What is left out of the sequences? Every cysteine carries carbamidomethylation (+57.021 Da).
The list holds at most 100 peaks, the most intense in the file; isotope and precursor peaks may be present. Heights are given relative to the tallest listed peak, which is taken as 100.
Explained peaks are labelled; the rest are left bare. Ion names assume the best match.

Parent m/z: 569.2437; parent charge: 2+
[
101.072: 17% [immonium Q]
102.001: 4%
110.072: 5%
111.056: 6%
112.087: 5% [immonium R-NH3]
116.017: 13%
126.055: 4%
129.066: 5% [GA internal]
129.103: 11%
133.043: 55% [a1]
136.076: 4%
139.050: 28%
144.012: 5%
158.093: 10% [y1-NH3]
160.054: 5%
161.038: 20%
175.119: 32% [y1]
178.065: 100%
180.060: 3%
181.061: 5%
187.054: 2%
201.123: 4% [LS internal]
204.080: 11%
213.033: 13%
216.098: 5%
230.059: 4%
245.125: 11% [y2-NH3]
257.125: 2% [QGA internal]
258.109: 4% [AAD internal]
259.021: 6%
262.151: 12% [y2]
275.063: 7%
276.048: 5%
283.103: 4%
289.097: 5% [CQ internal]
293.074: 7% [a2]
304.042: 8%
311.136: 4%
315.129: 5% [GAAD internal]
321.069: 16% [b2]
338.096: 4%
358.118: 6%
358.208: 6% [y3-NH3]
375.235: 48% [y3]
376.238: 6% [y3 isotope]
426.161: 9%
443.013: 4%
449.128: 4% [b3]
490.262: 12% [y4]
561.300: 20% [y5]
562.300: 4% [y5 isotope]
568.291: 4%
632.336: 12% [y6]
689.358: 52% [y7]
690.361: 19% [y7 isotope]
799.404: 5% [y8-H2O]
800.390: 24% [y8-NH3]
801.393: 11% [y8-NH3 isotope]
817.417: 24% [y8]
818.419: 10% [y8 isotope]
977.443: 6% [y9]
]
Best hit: CCQGAADLSR
How sure: almost certain
Modifications: only the fixed ones
Theoretical neutral mass: 1136.4703 Da
Error: +2.3 ppm
Share of listed intensity explained: 59%
Bond coverage: 9 of 9
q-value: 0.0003
Protein's organism: Mus musculus
Measured neutral mass: 1136.473 Da

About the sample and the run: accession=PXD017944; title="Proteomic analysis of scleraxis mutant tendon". Material from Mus musculus was analysed. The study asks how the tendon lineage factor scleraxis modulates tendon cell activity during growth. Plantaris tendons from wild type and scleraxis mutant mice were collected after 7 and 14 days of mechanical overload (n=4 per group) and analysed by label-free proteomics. Recorded for this sample: material: plantaris tendon; genotype: wild type; treatment: mechanical overload; time: 14 days overload; extract: 4 M guanidine-HCl soluble fraction. The digestion used trypsin. For these measurements the instrument was Q Exactive.